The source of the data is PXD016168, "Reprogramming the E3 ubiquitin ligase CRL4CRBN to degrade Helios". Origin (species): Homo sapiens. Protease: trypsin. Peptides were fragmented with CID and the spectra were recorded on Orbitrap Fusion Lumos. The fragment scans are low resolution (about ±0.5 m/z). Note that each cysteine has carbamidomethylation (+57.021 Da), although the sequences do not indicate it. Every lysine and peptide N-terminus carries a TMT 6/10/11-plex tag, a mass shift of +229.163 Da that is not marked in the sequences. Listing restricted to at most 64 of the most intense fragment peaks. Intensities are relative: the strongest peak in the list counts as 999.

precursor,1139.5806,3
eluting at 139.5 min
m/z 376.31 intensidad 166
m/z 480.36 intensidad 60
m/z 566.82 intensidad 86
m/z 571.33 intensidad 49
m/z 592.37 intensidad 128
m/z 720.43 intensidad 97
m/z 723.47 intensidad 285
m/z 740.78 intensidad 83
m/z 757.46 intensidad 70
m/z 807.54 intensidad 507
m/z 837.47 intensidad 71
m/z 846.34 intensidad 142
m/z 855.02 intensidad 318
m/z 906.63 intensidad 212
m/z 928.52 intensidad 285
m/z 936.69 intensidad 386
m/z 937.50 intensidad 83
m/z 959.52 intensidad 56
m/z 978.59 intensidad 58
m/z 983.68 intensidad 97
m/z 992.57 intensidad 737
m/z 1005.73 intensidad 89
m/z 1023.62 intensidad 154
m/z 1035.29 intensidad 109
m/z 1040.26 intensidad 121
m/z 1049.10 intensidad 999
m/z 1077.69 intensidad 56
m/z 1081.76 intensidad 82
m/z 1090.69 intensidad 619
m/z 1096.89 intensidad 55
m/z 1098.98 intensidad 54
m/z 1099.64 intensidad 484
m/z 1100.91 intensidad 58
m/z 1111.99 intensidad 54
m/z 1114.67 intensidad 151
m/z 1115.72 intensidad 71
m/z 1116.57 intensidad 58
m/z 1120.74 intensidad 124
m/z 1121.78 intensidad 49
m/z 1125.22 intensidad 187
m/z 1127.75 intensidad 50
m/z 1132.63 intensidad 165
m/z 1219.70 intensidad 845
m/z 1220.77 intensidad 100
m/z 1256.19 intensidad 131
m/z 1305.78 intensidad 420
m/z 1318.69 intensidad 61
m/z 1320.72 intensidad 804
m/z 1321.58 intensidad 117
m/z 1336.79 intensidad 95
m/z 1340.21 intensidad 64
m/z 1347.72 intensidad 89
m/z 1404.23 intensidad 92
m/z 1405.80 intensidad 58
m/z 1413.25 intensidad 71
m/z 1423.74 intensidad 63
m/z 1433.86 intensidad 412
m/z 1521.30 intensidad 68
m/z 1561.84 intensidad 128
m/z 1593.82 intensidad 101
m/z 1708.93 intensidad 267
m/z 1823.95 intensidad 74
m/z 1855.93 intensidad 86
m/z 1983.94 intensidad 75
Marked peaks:
376.31 → y1
592.37 → y3
720.43 → y4
807.54 → y5
906.63 → y6
1132.63 → y8
566.82 → y8^2
1219.70 → y9
1320.72 → y10
1433.86 → y11
1561.84 → y12
1823.95 → y14
1347.72 → y23^2
480.36 → b2
723.47 → b5
837.47 → b6
936.69 → b7
1023.62 → b8
1336.79 → b11
1423.74 → b12
740.78 → b13^2
1593.82 → b14
855.02 → b15^2
1855.93 → b16
928.52 → b16^2
1983.94 → b17
992.57 → b17^2
1049.10 → b18^2
1099.64 → b19^2
1256.19 → b22^2
1305.78 → b23^2
1413.25 → b25^2
1521.30 → b27^2
1114.67 → y8-18
1318.69 → b11-18
1405.80 → b12-18
983.68 → b17-18^2
1040.26 → b18-18^2
1090.69 → b19-18^2
1340.21 → b24-18^2
1404.23 → b25-18^2
1708.93 → y13 or b15
937.50 → b7 13C
1220.77 → y9 13C
1321.58 → y10 13C
Proposed peptide: HLGADNVSDPTSGLDFQLTSPEVSQTDK - 0.99
Elemental formula: C141[13C]8H236N36[15N]2O53 | Explained intensity: 88% | Source protein: DENN domain-containing protein 1B (DENND1B, Q6P3S1) | Protein's organism: Homo sapiens | Measured neutral mass: 3415.720 Da | Residues whose order the peaks leave open: H1-L2, G3-D5, D9-T11, P21-E22, T26-D27